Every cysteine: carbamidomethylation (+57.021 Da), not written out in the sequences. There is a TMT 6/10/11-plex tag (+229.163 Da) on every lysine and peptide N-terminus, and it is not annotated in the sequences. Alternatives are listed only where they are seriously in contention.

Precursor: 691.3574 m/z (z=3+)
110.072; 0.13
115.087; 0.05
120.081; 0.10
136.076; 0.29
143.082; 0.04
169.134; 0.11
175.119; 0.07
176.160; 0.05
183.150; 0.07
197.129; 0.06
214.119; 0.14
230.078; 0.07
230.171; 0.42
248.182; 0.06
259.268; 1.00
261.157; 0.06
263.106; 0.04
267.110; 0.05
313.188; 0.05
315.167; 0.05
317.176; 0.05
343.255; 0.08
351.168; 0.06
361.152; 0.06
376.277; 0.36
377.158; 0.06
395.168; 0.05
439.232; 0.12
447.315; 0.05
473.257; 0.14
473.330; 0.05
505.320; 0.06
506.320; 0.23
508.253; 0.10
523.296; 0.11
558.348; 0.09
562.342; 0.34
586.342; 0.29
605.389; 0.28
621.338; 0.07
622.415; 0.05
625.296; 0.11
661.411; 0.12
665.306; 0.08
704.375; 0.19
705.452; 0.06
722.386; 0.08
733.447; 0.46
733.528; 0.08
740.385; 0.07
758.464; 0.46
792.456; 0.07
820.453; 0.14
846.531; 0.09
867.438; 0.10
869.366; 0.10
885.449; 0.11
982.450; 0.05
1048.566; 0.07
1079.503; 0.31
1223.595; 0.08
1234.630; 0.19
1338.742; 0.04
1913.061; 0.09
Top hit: LYVQIM(+15.99)PLEDAN(+0.98)TYR
ID confidence: 95%
PTMs: oxidation on M6 and deamidation on N12 | Calculated monoisotopic mass: 2071.0499 Da | Mass error: +0.2 ppm | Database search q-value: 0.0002 | Protein: Vegetative catalase (katA, P26901) | Protein's organism: Bacillus subtilis | Order not shown by the fragments: E9-D10, A11-N12, T13-Y14
Assignments:
110.072; 0.13 (?)
115.087; 0.05 (?)
120.081; 0.10 (?)
136.076; 0.29 (Y immonium)
143.082; 0.04 (?)
169.134; 0.11 (?)
175.119; 0.07 (y1)
176.160; 0.05 (?)
183.150; 0.07 (?)
197.129; 0.06 (?)
214.119; 0.14 (?)
230.078; 0.07 (?)
230.171; 0.42 (intact tag)
248.182; 0.06 (?)
259.268; 1.00 (?)
261.157; 0.06 (?)
263.106; 0.04 (?)
267.110; 0.05 (?)
313.188; 0.05 (?)
315.167; 0.05 (?)
317.176; 0.05 (?)
343.255; 0.08 (b1)
351.168; 0.06 (?)
361.152; 0.06 (?)
376.277; 0.36 (?)
377.158; 0.06 (?)
395.168; 0.05 (?)
439.232; 0.12 (y3)
447.315; 0.05 (?)
473.257; 0.14 (?)
473.330; 0.05 (?)
505.320; 0.06 (?)
506.320; 0.23 (b2)
508.253; 0.10 (?)
523.296; 0.11 (?)
558.348; 0.09 (?)
562.342; 0.34 (?)
586.342; 0.29 (?)
605.389; 0.28 (b3)
621.338; 0.07 (?)
622.415; 0.05 (?)
625.296; 0.11 (y5)
661.411; 0.12 (?)
665.306; 0.08 (?)
704.375; 0.19 (?)
705.452; 0.06 (a4)
722.386; 0.08 (?)
733.447; 0.46 (b4)
733.528; 0.08 (?)
740.385; 0.07 (?)
758.464; 0.46 (?)
792.456; 0.07 (?)
820.453; 0.14 (?)
846.531; 0.09 (b5)
867.438; 0.10 (?)
869.366; 0.10 (y7)
885.449; 0.11 (?)
982.450; 0.05 (y8)
1048.566; 0.07 (?)
1079.503; 0.31 (y9)
1223.595; 0.08 (?)
1234.630; 0.19 (?)
1338.742; 0.04 (?)
1913.061; 0.09 (?)

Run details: Species of origin: Bacillus subtilis PY79. The sample: strain: PY79; material: mature spores; extract: high pH reversed-phase peptide fraction; fraction: 3. Digestion enzyme: trypsin. For these measurements the instrument was Orbitrap Fusion.